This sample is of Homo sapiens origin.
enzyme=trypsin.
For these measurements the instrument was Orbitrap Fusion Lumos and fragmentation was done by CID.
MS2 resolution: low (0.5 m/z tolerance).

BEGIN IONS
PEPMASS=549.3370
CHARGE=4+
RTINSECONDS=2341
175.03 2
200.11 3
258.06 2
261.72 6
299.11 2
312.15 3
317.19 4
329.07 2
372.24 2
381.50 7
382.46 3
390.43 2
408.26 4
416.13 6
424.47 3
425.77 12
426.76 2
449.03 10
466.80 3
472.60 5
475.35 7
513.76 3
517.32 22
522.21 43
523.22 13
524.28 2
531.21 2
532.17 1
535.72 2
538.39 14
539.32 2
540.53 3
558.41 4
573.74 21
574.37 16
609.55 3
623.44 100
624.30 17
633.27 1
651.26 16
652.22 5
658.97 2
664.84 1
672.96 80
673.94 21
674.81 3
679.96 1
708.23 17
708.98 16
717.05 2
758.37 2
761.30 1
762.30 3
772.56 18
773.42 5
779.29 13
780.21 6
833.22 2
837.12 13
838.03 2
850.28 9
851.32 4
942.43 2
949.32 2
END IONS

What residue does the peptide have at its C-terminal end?
Arginine, R.

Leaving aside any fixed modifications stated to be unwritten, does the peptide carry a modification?
Yes, the peptide has a TMT 6/10/11-plex tag on the N-terminus and a TMT 6/10/11-plex tag on K2.

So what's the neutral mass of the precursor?
Subtract 1.00728 from the m/z and multiply the result by 4: 2193.319 Da.

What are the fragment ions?
y1 +R 175.03 | y2 +H 312.15 | y4 +PL 522.21 | y4(2+) 261.72 | y5 +E 651.26 | y6 +Q 779.29 | y7 +A 850.28 | y7(2+) 425.77 | y8(2+) +V 475.35 | b5(2+) 538.39 | b6(2+) +A 573.74 | b7(2+) +V 623.44 | b8(2+) +V 672.96 | b9(2+) +A 708.23 | b10(2+) +Q 772.56 | b11(2+) +E 837.12 | y6-NH3 762.30 | y4 M+1 523.22 | y5 M+1 652.22 | y6 M+1 780.21 | y7 M+1 851.32

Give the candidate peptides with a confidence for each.
#1 [TMT6plex]-FK[TMT6plex]ILDAVVAQEPLHR - 0.99